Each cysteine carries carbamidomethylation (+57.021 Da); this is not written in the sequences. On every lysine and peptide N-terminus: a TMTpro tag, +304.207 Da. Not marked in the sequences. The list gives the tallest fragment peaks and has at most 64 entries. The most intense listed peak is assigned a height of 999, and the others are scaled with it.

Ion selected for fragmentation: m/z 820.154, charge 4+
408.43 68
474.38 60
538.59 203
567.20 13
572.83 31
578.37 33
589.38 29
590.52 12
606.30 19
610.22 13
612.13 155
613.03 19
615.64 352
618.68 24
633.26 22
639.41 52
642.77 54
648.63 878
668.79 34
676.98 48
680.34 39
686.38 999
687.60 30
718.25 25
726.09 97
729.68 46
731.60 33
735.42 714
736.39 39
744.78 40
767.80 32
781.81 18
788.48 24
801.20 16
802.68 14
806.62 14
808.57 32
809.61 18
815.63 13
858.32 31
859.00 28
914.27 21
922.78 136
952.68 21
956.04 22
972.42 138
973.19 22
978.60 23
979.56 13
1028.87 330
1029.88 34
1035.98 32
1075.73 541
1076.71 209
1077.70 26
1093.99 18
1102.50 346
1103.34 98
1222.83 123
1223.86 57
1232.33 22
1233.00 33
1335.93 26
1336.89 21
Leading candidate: ISHGHTYDASNLDQVLFPYPEDNGQR, 0.99
Formula: C138[13C]7H214N38[15N]2O47
Calculated monoisotopic mass: 3276.5761 Da
Share of listed intensity explained: 82%
Bond coverage: 9 of 25
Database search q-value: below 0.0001
Protein: Interferon regulatory factor 4 (IRF4, Q15306)
Protein positions: 276-301
Protein's organism: Homo sapiens
Measured neutral mass: 3276.587 Da
Order not fixed by the main ion series: I1-N11, L12-Q14, P20-E21, N23-R26
Labelled peaks:
m/z 408.43: y7++
m/z 474.38: y4
m/z 538.59: y9++
m/z 589.38: y5
m/z 590.52: y5 isotope
m/z 612.13: y10++
m/z 615.64: b14+++
m/z 648.63: b15+++
m/z 686.38: b16+++
m/z 735.42: b17+++
m/z 744.78: b11++
m/z 922.78: b14++
m/z 972.42: b15++
m/z 978.60: y8
m/z 979.56: y8 isotope
m/z 1028.87: b16++
m/z 1075.73: y9
m/z 1076.71: y9 isotope
m/z 1102.50: b17++
m/z 1222.83: y10
m/z 1223.86: y10 isotope
m/z 1232.33: b19++
m/z 1335.93: y11
m/z 1336.89: y11 isotope

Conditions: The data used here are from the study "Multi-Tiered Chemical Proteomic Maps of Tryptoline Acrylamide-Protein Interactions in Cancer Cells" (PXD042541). Sample: Homo sapiens. Conditions of this sample: strain: Ramos; material: cells. Digestion enzyme: trypsin. Precursor fragmentation: CID. Expect fragment mass errors of up to 0.5 m/z.